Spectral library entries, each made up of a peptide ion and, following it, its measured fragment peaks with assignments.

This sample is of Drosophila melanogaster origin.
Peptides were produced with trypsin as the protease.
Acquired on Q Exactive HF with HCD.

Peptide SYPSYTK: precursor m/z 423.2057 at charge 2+
120.081|2;
129.102|5 "y1-H2O";
130.086|1 "y1-NH3";
135.068|2;
136.076|21 "Y immonium";
147.113|5 "y1";
157.085|5;
160.075|4;
167.082|2 "int PS-H2O";
175.119|2;
178.086|9;
180.105|2;
185.092|5 "int PS";
186.087|2;
215.139|9;
223.108|100 "a2";
230.149|1 "y2-H2O";
239.956|2;
243.133|3;
244.131|1;
245.061|2;
248.160|8 "y2";
251.102|11 "b2";
258.000|1;
265.119|2 "int YT";
274.108|1;
283.130|1;
291.020|2;
292.984|2;
298.158|29 "y5++";
309.043|3;
312.983|1;
330.145|7 "b3-H2O";
337.994|1;
343.179|1;
348.155|6 "b3";
359.204|7;
387.022|1;
387.146|1;
388.009|1;
401.698|4;
404.951|4;
405.072|7;
405.175|2;
405.937|1;
406.107|12;
406.267|1;
411.223|10 "y3";
413.711|2;
414.708|2;
421.208|2;
431.192|5;
449.203|5 "int PSYT";
467.212|2;
480.245|3 "y4-H2O";
498.256|9 "y4";
515.294|2;
559.287|1;
577.298|6 "y5-H2O";
595.308|78 "y5";
602.325|14;
659.342|1;
713.356|2;
731.368|4
Probability correct: 98%

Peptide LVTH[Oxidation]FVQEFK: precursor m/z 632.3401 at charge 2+
120.081|8 "F immonium";
129.102|24 "y1-H2O";
130.087|6 "y1-NH3";
132.102|5;
147.113|7 "y1";
174.160|14;
185.165|100 "a2";
197.116|5;
199.096|5;
201.123|6 "int VT";
211.082|5;
213.160|21 "b2";
215.139|6;
243.133|5;
248.161|6;
255.108|8 "int TH[Oxidation]";
258.109|6 "int QE";
276.170|5 "y2-H2O";
294.181|31 "y2";
345.042|5;
357.176|5 "int VQE";
369.063|7;
405.214|9 "y3-H2O";
411.057|7;
423.223|22 "y3";
461.764|7;
463.238|8;
467.265|6 "b4";
481.912|6;
490.229|5;
501.244|12 "int VTH[Oxidation]F";
503.219|5;
533.270|6 "y4-H2O";
534.258|5 "y4-NH3";
551.283|18 "y4";
559.763|5;
560.327|7;
565.787|6;
567.175|6;
575.798|8 "y9++";
575.903|5;
577.265|5;
614.327|8 "b5";
615.341|6;
623.302|9;
629.303|11;
645.653|5;
667.763|9;
686.320|6;
715.738|8;
719.909|9;
738.855|8;
758.346|7;
797.422|13 "y6";
841.453|6 "b7";
851.487|7;
871.477|6;
933.446|9 "y7-NH3";
950.470|9 "y7";
970.475|5;
1020.542|10;
1051.521|80 "y8";
1060.035|8;
1150.589|12 "y9"
Probability correct: 90%